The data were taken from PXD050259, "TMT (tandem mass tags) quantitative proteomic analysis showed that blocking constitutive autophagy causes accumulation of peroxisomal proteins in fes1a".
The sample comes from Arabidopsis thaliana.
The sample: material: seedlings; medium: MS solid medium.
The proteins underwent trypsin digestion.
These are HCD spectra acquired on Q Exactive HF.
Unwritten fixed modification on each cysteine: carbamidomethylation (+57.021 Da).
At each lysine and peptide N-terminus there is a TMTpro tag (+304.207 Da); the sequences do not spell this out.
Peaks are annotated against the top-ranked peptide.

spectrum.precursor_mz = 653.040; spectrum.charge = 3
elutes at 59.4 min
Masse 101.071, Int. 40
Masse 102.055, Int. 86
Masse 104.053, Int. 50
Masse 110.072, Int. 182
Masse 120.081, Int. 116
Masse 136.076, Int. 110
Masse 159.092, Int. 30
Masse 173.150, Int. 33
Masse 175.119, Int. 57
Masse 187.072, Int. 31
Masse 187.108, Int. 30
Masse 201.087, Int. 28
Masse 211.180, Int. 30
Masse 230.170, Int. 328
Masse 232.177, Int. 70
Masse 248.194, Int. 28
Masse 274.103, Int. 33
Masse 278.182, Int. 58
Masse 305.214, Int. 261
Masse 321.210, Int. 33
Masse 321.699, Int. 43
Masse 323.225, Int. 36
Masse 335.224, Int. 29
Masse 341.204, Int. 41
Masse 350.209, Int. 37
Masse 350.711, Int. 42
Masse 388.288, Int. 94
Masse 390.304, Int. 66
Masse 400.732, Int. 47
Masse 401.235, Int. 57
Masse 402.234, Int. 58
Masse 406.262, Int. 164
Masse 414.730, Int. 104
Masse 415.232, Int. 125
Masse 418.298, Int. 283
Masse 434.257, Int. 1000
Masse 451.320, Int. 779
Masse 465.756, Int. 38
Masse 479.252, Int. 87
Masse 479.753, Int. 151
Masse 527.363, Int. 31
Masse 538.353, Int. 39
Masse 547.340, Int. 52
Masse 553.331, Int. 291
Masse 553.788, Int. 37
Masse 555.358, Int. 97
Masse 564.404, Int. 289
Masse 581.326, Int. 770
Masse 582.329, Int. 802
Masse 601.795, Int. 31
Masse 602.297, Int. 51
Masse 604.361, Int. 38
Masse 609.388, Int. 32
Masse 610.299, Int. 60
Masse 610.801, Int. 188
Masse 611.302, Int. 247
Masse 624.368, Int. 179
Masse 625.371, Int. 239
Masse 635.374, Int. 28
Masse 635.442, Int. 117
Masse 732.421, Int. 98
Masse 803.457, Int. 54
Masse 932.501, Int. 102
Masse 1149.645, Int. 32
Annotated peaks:
451.320,y1 +K
564.404,y2 +L
418.298,b1 +I
547.340,b2 +E
604.361,b3 +G
732.421,b4 +Q
803.457,b5 +A
932.501,b6 +E
390.304,a1
101.071,immonium Q
102.055,immonium E
104.053,immonium M
305.214,intact tag
Candidates:
1. IEGQAEMGSSVLK (90%)
Monoisotopic mass: 1956.0847 Da
Bonds covered: 8 of 12
Precursor neutral mass: 1956.098 Da
Stretches of unproven order: M7-V11